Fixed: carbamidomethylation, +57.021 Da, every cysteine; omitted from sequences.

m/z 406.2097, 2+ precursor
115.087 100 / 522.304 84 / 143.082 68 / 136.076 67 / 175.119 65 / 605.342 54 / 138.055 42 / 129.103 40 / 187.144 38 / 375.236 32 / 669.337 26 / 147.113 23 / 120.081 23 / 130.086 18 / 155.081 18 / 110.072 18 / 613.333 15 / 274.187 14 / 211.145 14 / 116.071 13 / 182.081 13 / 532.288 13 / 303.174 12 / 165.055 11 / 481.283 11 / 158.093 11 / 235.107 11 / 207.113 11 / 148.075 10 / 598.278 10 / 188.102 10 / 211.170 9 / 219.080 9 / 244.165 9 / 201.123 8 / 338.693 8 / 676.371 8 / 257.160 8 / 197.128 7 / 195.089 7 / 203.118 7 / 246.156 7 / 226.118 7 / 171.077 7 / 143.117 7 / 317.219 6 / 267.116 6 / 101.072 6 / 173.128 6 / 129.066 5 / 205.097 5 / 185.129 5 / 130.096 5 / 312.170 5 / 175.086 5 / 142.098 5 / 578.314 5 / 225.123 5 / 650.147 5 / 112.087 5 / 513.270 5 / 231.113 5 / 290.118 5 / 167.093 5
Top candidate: AAM[+15.9949]FTVR
Match probability: 99%
PTMs: oxidation on M3
Chemical formula: C35H58N10O10S
Calculated monoisotopic mass: 810.4058 Da
Mass error: -1.2 ppm
Intensity explained: 45%
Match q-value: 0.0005
Species: Cupriavidus necator
Neutral mass: 810.405 Da
Labelled peaks:
mz,ion
112.087,imm(R-NH3)
115.087,a2
120.081,imm(F)
143.082,b2
158.093,y1-NH3
175.119,y1
226.118,b3-CH4SO
257.160,y2-NH3
274.187,y2
290.118,b3
375.236,y3
522.304,y4
605.342,y5-CH4SO
669.337,y5

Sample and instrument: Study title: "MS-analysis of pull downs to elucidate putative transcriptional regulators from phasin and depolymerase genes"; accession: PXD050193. The origin of the sample is Cupriavidus necator H16. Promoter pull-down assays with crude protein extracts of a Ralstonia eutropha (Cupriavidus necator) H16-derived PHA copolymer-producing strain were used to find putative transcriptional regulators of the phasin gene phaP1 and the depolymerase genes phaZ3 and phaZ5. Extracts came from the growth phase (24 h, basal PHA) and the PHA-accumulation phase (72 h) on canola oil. The sample: strain: Re2058/pCB113 (derived from H16); material: promoter pull-down eluate from crude protein extract; medium: mineral salts medium with canola oil and urea; treatment: promoter DNA pull-down. The digesting enzyme was trypsin. Spectrometer: Q Exactive HF. Where isotope peaks gave a fragment's charge, it was converted to its singly charged m/z.